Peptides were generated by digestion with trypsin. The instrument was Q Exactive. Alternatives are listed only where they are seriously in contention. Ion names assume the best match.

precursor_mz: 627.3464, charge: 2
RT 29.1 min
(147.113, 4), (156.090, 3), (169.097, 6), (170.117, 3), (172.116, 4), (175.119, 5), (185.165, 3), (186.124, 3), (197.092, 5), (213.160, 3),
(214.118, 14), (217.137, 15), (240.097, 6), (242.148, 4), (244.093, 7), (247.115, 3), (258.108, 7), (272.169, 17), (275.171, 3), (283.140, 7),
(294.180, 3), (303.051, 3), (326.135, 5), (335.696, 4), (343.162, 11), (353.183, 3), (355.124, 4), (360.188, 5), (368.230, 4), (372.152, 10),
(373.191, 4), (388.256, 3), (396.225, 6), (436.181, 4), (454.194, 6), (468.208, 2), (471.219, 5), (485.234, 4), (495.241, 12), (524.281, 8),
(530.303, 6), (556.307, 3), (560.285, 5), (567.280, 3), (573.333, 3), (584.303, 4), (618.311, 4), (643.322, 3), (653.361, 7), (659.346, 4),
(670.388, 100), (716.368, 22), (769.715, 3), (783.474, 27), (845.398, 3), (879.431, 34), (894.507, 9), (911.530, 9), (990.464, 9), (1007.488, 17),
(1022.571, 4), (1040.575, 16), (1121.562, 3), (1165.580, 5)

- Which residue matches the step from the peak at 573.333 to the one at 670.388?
  Between the peaks lies a gap of 97.055, matching proline (P), for which the residue mass is 97.053.

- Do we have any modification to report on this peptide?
  No reportable modification.

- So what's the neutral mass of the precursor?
  It is 1252.678 Da, since (m/z − 1.00728) × 2 gives that value.

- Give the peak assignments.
  147.113 is y1 +K | 275.171 is y2 +Q | 388.256 is y3 +L | 573.333 is y5 +AN | 670.388 is y6 +P | 335.696 is y6^2+ | 783.474 is y7 +L | 911.530 is y8 +Q | 1040.575 is y9 +E | 214.118 is b2 +VN | 343.162 is b3 +E | 471.219 is b4 +Q | 584.303 is b5 +L | 556.307 is y5-NH3 | 653.361 is y6-NH3 | 894.507 is y8-NH3 | 1022.571 is y9-H2O | 197.092 is b2-NH3 | 326.135 is b3-NH3 | 454.194 is b4-NH3 | 567.280 is b5-NH3 | 186.124 is a2 | 169.097 is internal-PA | 240.097 is internal-EQ-H2O | 242.148 is internal-QL | 244.093 is internal-NE | 258.108 is internal-EQ | 283.140 is internal-PAN | 372.152 is internal-NEQ | 396.225 is internal-LPAN | 485.234 is internal-NEQL | 524.281 is internal-PANLQ

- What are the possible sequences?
  VNEQLPANLQK
Confidence in the match: 99%